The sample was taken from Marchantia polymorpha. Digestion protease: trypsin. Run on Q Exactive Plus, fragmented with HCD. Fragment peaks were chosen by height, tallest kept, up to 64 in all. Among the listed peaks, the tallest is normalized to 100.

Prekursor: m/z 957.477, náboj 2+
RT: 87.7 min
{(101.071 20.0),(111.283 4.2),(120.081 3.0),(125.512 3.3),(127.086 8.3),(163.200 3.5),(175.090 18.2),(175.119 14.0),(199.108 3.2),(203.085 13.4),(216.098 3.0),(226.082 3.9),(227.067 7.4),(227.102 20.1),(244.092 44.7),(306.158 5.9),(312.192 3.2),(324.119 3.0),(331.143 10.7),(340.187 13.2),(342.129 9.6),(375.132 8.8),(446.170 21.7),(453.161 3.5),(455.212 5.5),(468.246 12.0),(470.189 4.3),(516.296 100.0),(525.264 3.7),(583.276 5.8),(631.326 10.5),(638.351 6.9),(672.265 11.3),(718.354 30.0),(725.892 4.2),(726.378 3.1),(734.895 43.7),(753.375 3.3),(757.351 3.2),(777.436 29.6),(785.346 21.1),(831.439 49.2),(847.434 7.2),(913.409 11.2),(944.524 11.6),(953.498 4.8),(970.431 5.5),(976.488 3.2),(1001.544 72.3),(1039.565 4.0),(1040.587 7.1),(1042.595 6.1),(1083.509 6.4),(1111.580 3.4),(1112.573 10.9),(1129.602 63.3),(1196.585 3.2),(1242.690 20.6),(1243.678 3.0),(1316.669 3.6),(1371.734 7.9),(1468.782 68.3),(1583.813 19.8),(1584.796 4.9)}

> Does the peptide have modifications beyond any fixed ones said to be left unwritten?
No modification to report.

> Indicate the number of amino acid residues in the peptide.
Length: 17 residues.

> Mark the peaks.
175.12,y1+
306.16,y2+
516.30,y4+
631.33,y5+
718.35,y6+
831.44,y7+
944.52,y8+
1001.54,y9+
1129.60,y10+
1242.69,y11+
1371.73,y12+
1468.78,y13+
734.90,y13++
1583.81,y14+
203.09,b2+
331.14,b3+
446.17,b4+
672.27,b6+
785.35,b7+
913.41,b8+
970.43,b9+
1083.51,b10+
1112.57,y10-NH3+
725.89,y13-H2O++
726.38,y13-NH3++
847.43,y15-H2O++
175.09,a2+
757.35,a7+
199.11,internal-PE-CO
216.10,internal-QD-CO
227.10,internal-PE
244.09,internal-QD
324.12,internal-DPE-H2O
340.19,internal-PEI
342.13,internal-DPE
375.13,internal-MQD
455.21,internal-DPEI
468.25,internal-PEIQ
470.19,internal-QDPE
525.26,internal-PEIQG
638.35,internal-PEIQGI
101.07,imm Q

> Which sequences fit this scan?
AMQDPEIQGILSDPIMR, 0.99